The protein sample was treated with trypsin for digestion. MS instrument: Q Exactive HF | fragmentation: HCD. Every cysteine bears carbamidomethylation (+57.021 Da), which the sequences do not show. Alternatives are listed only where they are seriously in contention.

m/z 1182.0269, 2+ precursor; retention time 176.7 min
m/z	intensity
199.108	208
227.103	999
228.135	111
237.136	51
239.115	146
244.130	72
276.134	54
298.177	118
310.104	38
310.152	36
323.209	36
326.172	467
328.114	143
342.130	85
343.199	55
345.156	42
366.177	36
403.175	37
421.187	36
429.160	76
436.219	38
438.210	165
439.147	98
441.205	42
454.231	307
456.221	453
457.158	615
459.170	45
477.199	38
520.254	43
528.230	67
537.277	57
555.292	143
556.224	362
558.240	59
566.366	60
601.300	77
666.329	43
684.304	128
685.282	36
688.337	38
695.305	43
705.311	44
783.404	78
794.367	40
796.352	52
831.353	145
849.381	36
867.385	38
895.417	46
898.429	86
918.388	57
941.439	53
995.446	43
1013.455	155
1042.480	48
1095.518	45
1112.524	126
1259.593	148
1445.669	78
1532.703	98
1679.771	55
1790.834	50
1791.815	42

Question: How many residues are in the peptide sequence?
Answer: Residues: 20.

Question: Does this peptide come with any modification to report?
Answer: No reportable modification.

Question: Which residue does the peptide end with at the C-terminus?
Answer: Glutamine (Q)

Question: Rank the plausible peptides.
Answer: DDPEVQFSWFVDDVEVHTAQ [99%]

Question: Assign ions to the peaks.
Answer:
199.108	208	int PE-CO
227.103	999	int PE
228.135	111	int VQ
237.136	51	int VH
239.115	146	int HT
244.130	72	unassigned
276.134	54	int QF
298.177	118	unassigned
310.104	38	b_3-H2O
310.152	36	int HTA
323.209	36	unassigned
326.172	467	int PEV
328.114	143	b_3
342.130	85	int DPE
343.199	55	unassigned
345.156	42	unassigned
366.177	36	int EVH
403.175	37	int FSW-H2O
421.187	36	int FSW
429.160	76	a_4
436.219	38	unassigned
438.210	165	y_4-H2O
439.147	98	b_4-H2O
441.205	42	unassigned
454.231	307	int PEVQ
456.221	453	y_4
457.158	615	b_4
459.170	45	int DDVE
477.199	38	int FVDD
520.254	43	int SWFV
528.230	67	a_5
537.277	57	y_5-H2O
555.292	143	y_5
556.224	362	b_5
558.240	59	unassigned
566.366	60	unassigned
601.300	77	int PEVQF
666.329	43	y_6-H2O
684.304	128	unassigned
685.282	36	unassigned
688.337	38	unassigned
695.305	43	unassigned
705.311	44	unassigned
783.404	78	y_7
794.367	40	unassigned
796.352	52	unassigned
831.353	145	b_7
849.381	36	unassigned
867.385	38	unassigned
895.417	46	y_15-H2O^2
898.429	86	y_8
918.388	57	b_8
941.439	53	unassigned
995.446	43	y_9-H2O
1013.455	155	y_9
1042.480	48	unassigned
1095.518	45	unassigned
1112.524	126	y_10
1259.593	148	y_11
1445.669	78	y_12
1532.703	98	y_13
1679.771	55	y_14
1790.834	50	unassigned
1791.815	42	unassigned

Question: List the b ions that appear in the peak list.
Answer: b3, b4, b5, b7 and b8.